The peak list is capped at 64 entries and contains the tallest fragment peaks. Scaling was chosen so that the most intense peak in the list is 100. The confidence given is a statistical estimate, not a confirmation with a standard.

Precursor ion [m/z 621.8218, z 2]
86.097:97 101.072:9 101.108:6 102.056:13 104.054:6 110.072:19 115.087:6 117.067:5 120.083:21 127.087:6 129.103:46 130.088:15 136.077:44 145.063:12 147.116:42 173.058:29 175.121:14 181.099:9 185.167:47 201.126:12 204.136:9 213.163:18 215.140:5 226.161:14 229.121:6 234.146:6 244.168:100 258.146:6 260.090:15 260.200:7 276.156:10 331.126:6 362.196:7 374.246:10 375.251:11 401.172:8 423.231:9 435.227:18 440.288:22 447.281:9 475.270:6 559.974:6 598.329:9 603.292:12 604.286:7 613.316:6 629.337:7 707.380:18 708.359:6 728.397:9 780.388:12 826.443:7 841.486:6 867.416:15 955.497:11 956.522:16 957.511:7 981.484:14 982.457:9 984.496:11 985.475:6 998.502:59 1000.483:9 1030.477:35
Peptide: IVYC[Carbamidomethyl]GQVFEK (secure)
Elemental formula: C57H87N13O16S | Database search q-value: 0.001 | Protein's organism: Homo sapiens | Observed mass: 1241.629 Da | Termini: one end was not made by the enzyme
Marked peaks: 86.10 = imm(L/I); 101.07 = imm(Q); 101.11 = imm(K); 102.06 = imm(E); 120.08 = imm(F); 129.10 = y1-H2O; 130.09 = y1-NH3; 136.08 = imm(Y); 147.12 = y1; 185.17 = a2; 213.16 = b2; 258.15 = y2-H2O; 276.16 = y2; 423.23 = y3; 613.32 = parent-NH3²⁺; 707.38 = y6; 867.42 = y7; 1030.48 = y8

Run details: Species sampled: Homo sapiens. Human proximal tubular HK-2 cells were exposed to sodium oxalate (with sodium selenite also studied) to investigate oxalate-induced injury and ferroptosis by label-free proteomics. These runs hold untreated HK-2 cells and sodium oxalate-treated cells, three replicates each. Experimental condition: strain: HK-2; material: cells. Cleavage enzyme: trypsin. The peptide ions were fragmented by HCD; the mass spectrometer was Q Exactive.